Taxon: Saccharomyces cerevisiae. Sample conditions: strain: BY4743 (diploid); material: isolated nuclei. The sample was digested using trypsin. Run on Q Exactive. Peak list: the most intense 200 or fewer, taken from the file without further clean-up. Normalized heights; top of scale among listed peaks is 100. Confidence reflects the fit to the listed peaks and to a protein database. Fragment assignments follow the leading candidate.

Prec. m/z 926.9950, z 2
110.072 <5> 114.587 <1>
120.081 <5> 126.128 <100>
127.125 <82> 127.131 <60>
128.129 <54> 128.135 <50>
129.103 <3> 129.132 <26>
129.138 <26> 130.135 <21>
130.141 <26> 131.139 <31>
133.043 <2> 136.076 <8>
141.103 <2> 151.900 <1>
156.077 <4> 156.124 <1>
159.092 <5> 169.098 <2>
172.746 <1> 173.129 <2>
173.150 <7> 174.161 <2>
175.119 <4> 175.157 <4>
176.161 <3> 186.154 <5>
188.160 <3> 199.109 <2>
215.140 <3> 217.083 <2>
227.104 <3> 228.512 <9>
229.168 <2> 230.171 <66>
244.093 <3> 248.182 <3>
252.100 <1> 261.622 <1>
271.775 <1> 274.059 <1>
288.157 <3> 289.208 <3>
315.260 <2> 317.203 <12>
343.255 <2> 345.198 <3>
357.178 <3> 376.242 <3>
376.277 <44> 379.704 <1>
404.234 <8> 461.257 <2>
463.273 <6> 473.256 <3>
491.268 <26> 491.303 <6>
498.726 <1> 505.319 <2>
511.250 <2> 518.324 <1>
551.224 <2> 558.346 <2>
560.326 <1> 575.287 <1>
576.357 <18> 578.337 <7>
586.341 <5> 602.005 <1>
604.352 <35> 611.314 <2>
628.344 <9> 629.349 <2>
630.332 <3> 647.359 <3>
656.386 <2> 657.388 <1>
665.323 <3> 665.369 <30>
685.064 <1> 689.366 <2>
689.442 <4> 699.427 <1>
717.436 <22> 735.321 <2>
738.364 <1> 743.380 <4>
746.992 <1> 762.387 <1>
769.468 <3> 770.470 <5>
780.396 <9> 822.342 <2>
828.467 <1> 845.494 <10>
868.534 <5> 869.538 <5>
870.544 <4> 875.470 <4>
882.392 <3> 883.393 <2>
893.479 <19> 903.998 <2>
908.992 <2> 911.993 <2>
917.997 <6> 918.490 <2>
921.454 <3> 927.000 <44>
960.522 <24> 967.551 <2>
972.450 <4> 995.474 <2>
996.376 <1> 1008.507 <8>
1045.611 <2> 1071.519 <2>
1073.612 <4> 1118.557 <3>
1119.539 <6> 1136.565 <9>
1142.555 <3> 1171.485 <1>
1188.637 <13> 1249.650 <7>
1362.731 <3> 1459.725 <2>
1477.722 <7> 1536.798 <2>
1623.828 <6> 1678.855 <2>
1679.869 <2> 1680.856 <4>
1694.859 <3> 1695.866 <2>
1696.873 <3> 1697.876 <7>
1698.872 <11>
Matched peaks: {"126.128": "reporter ion", "127.125": "reporter ion", "127.131": "reporter ion", "128.129": "reporter ion", "128.135": "reporter ion", "129.132": "reporter ion", "129.138": "reporter ion", "130.135": "reporter ion", "130.141": "reporter ion", "131.139": "reporter ion", "230.171": "cleaved tag", "244.093": "int. QD", "288.157": "int. SSL", "289.208": "a1", "317.203": "b1", "357.178": "int. IQD", "376.242": "a2", "376.277": "y1", "404.234": "b2", "463.273": "a3", "473.256": "b3-18", "491.268": "b3", "491.303": "y2", "560.326": "y3-18", "576.357": "a4", "578.337": "y3", "586.341": "b4-18", "604.352": "b4", "647.359": "y4-18", "665.369": "y4", "689.442": "a5", "699.427": "b5-18", "717.436": "b5", "762.387": "y5-18", "780.396": "y5", "828.467": "b6-17", "845.494": "b6", "875.470": "y6-18", "893.479": "y6", "917.997": "parent-18^2+", "918.490": "parent-18^2+ iso1", "927.000": "parent^2+", "960.522": "b7", "1008.507": "y7", "1045.611": "a8", "1073.612": "b8", "1118.557": "y8-18", "1119.539": "y8-17", "1136.565": "y8", "1188.637": "b9", "1249.650": "y9", "1362.731": "y10", "1459.725": "b12-18", "1477.722": "b12", "1536.798": "y12"}
Possible identities: {"(tmt)-SSSLIQDLDSSDK(tmt)": "secure, 99%"}
Precursor mass error: -4.1 ppm | Cleavages seen: 12 of 12 | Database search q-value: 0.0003 | Protein: Nucleolar protein 58 (NOP58, Q12499) | Protein positions: 25-37 | Residues whose order the peaks leave open: none